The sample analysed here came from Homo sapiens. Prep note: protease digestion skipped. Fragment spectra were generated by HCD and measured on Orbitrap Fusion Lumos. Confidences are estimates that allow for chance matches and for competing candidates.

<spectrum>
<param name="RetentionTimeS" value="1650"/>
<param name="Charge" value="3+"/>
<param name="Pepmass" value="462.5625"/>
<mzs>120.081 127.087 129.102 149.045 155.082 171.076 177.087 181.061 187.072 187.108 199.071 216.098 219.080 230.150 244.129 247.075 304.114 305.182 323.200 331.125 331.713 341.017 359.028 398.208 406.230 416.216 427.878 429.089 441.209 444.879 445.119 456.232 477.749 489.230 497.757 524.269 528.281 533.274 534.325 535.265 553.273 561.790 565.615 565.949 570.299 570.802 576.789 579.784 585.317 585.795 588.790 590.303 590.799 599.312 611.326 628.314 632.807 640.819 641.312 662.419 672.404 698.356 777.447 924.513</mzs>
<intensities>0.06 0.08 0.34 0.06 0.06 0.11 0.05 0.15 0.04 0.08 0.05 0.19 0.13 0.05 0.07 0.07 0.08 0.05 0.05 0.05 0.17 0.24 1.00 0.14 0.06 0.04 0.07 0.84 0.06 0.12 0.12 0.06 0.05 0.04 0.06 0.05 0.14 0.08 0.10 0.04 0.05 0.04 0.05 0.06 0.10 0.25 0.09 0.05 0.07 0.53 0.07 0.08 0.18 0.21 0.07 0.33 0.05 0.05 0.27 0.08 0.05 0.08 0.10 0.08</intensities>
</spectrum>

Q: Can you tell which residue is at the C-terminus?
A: Residue: serine (S).

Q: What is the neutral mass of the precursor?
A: (m/z − 1.00728) × 3 = 1384.666 Da.

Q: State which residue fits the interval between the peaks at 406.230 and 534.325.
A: The gap equals 128.095 and corresponds to lysine (K), which has a residue mass of 128.095.

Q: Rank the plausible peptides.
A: SQDMFDKKTKAS
Assignment confidence: very strong

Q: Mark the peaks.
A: 177.087 (y2), 305.182 (y3), 406.230 (y4), 534.325 (y5), 662.419 (y6), 331.713 (y6++), 777.447 (y7), 924.513 (y8), 528.281 (y9++), 585.795 (y10++), 216.098 (b2), 331.125 (b3), 640.819 (b11++), 323.200 (y6-NH3++), 576.789 (y10-H2O++), 641.312 (y11-NH3++), 199.071 (b2-NH3), 120.081 (imm. F)